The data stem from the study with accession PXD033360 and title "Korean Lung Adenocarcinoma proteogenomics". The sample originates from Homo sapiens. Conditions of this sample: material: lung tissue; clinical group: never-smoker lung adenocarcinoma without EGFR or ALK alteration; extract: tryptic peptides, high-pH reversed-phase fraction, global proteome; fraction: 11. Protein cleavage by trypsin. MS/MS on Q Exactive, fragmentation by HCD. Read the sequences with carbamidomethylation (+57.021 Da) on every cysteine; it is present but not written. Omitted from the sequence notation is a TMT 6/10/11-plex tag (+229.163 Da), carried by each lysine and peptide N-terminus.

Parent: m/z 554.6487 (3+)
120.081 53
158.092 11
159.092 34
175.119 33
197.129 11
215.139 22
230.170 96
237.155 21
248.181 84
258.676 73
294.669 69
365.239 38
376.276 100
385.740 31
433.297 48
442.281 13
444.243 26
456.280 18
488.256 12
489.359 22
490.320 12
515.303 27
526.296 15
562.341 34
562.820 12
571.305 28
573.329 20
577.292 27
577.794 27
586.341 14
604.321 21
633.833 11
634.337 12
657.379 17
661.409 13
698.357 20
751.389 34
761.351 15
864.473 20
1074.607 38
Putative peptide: SRDPIIFSVGWR
Posterior probability: 0.99
Molecular formula: C74[13C]4H121N20[15N]O19; Theoretical neutral mass: 1660.9252 Da; Precursor mass error: -0.6 ppm; Backbone bonds with an ion: 7 of 11; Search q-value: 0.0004; Protein: Ribosome biogenesis protein BMS1 homolog (BMS1, Q14692); Location: 938-949; Organism: Homo sapiens; Order taken from the database: S1-R2, P4-I5, V9-W11
Assigned peaks:
230.170: whole tag
294.669: b3^2
120.081: immonium F
1074.607: y9
751.389: y6
159.092: immonium W
175.119: y1
571.305: b3-NH3
604.321: y5
237.155: b2^2
864.473: y7
573.329: b8^2
456.280: b6^2
158.092: y1-NH3